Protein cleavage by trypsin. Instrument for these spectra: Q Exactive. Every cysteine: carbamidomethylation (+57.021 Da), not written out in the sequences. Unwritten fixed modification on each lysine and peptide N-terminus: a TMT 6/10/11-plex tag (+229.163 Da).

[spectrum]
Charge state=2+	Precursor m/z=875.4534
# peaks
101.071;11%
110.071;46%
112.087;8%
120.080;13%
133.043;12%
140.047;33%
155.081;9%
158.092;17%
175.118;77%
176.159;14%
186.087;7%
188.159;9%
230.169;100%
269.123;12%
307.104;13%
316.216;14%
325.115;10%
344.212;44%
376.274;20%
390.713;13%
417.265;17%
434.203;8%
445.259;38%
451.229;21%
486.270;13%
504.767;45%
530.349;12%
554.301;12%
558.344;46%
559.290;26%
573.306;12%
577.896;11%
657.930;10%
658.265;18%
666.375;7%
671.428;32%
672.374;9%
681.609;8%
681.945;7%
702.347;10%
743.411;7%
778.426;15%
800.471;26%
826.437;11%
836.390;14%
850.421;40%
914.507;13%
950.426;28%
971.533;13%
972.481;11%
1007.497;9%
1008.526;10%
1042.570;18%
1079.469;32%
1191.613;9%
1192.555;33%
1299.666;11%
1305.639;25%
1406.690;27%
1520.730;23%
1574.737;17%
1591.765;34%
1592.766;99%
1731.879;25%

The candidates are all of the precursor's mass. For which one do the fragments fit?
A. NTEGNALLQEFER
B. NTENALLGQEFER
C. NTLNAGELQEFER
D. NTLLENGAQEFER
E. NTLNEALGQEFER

Answer D: NTLLENGAQEFER. Matched ions (b and y): 8 for A, 8 for B, 12 for C, 17 for D and 10 for E.

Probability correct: 99%
Annotated peaks: 230.169 cleaved tag, 175.118 y1, 558.344 b3, 344.212 b1, 445.259 b2, 1192.555 y10, 671.428 b4, 1079.469 y9, 950.426 y8, 1406.690 y12, 800.471 b5, 1305.639 y11, 451.229 y3, 1042.570 b8, 158.092 y1-NH3, 417.265 a2, 316.216 a1, 836.390 y7, 971.533 b7, 120.080 imm. F, 914.507 b6, 530.349 a3, 1299.666 b10, 101.071 imm. Q, 112.087 imm. R-NH3, 434.203 y3-NH3